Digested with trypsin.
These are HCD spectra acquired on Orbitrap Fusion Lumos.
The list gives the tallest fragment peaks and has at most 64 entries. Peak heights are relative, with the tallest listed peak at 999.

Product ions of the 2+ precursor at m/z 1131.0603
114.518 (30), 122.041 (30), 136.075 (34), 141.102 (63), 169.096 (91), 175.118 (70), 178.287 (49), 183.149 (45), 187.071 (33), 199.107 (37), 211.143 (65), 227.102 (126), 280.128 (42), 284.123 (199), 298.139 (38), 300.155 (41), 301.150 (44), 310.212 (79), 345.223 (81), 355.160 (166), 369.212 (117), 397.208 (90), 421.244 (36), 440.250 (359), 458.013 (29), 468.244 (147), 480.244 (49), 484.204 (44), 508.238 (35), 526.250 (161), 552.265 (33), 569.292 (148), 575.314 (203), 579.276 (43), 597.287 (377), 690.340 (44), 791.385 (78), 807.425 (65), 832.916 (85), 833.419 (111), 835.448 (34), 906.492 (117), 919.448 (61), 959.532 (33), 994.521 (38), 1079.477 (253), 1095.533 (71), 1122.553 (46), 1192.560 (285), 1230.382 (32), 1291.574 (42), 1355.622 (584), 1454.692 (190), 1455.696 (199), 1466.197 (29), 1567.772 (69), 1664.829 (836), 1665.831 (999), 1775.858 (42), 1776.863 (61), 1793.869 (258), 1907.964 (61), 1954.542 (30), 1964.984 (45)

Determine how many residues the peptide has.
20 residues in total.

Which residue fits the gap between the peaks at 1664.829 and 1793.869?
The two peaks differ by 129.040; this matches glutamate (E), residue mass 129.043.

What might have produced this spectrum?
APEGIEPLVYLC[+57.0215]QTDTEAVR [near certain]

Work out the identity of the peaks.
175.118 → y1
345.223 → y3
575.314 → y5
690.340 → y6
791.385 → y7
919.448 → y8
1079.477 → y9
1192.560 → y10
1355.622 → y11
1454.692 → y12
1567.772 → y13
1664.829 → y14
832.916 → y14++
1793.869 → y15
1095.533 → y19++
169.096 → b2
298.139 → b3
355.160 → b4
468.244 → b5
597.287 → b6
807.425 → b8
906.492 → b9
1775.858 → y15-H2O
280.128 → b3-H2O
579.276 → b6-H2O
141.102 → a2
440.250 → a5
569.292 → a6
1122.553 → p-NH3++
183.149 → internal PL-CO
187.071 → internal EG
199.107 → internal PE-CO
211.143 → internal PL
227.102 → internal PE
284.123 → internal PEG
300.155 → internal EGI
310.212 → internal PLV
397.208 → internal PEGI
526.250 → internal PEGIE
136.075 → Y immonium
833.419 → y14++ iso1
1455.696 → y12 iso1
1665.831 → y14 iso1
1776.863 → y15-H2O iso1